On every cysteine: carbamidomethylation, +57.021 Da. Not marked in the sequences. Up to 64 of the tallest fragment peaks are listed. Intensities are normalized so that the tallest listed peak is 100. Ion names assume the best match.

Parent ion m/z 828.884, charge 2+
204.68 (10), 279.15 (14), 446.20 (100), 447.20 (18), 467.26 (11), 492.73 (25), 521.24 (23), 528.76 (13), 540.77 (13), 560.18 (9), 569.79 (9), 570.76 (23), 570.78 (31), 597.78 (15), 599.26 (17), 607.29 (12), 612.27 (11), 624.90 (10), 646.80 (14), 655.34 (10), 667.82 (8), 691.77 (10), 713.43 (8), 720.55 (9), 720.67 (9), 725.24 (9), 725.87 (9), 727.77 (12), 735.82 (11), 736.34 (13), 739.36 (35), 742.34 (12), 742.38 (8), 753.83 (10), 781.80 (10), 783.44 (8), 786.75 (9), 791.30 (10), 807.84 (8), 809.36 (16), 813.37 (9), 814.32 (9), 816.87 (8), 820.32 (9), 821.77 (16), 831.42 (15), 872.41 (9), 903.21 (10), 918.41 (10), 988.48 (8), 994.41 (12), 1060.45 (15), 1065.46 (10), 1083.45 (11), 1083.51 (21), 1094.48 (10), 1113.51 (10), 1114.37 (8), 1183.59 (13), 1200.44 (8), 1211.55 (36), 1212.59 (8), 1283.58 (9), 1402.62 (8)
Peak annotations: 446.20 -> y5, 918.41 -> y10, 739.36 -> b8, 492.73 -> b10(2+) +MN, 1083.51 -> b11 +V, 570.78 -> b12(2+) +G, 1211.55 -> b13 +A, 725.87 -> b16(2+) +PAA, 597.78 -> b13-NH3(2+), 1183.59 -> a13
Proposed peptide: SGSHTVAVMNVGAPAAGM [60%]
Observed mass: 1655.753 Da

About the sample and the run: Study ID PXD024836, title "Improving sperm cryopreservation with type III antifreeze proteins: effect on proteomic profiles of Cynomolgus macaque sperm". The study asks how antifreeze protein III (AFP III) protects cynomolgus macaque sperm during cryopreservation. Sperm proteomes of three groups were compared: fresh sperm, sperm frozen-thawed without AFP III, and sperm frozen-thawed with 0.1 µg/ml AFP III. The sample: organism: Macaca fascicularis; material: sperm. For digestion, trypsin was used. Instrument | timsTOF Pro.